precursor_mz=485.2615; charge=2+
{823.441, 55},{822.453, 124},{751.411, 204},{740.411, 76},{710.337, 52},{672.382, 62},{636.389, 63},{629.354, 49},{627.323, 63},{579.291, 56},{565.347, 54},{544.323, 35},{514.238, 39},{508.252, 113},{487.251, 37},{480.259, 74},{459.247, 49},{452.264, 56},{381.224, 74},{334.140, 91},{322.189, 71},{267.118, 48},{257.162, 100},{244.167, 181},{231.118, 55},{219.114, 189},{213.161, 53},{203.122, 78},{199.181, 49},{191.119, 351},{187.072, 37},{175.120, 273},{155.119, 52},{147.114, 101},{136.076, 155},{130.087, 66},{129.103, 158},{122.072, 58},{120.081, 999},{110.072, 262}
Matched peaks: imm(H) at 110.072; imm(F) at 120.081; y1-H2O+ at 129.103; y1-NH3+ at 130.087; y1+ at 147.114; int AD at 187.072; a2+ at 191.119; b2+ at 219.114; y2+ at 244.167; int LAH at 322.189; b3+ at 334.140; y3+ at 381.224; y4+ at 452.264; y5+ at 565.347; y6+ at 636.389; y7+ at 751.411; y8+ at 822.453
What it could be:
* FADALAHPK 99%
Mods: none; Calculated monoisotopic mass: 968.5080 Da; Matched intensity: 65%; Observed mass: 968.508 Da; Order not shown by the fragments: none
Probable second peptide in the scan: VMILSHDR, charge 2, m/z 485.76; its peaks: y1+ at 175.120; b2+ at 231.118; y4+ at 514.238; b5+ at 544.323; y5+ at 627.323; y6+ at 740.411

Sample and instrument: Protease used: trypsin. Fragmentation type: HCD.